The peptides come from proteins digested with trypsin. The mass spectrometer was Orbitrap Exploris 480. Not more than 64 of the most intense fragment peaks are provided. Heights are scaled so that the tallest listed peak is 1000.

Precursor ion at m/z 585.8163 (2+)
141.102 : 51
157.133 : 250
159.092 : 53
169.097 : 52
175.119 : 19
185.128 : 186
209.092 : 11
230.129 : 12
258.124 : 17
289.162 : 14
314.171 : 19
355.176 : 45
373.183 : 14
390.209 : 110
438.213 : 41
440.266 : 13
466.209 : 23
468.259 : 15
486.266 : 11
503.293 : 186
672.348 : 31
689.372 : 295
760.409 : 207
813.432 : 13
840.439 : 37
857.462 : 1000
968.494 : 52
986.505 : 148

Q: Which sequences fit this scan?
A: ALEPAWITNR (0.99)

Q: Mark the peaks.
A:
int PA-CO	141.102
a2	157.133
Imm-W	159.092
int PA	169.097
y1	175.119
b2	185.128
int AW-CO	230.129
int AW	258.124
y2	289.162
b3	314.171
int PAW	355.176
y3-NH3	373.183
y3	390.209
int PAWI	468.259
y4-NH3	486.266
y4	503.293
y5-NH3	672.348
y5	689.372
y6	760.409
y7-NH3	840.439
y7	857.462
y8-H2O	968.494
y8	986.505

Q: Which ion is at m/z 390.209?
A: m/z 390.209 = y3; the last 3 residues (TNR), charge 1+.

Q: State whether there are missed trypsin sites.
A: Zero.

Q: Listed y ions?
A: y1, y2, y3, y4, y5, y6, y7 and y8.

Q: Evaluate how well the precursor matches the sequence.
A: Theoretical m/z = 585.8169, thus error = -1.1 ppm.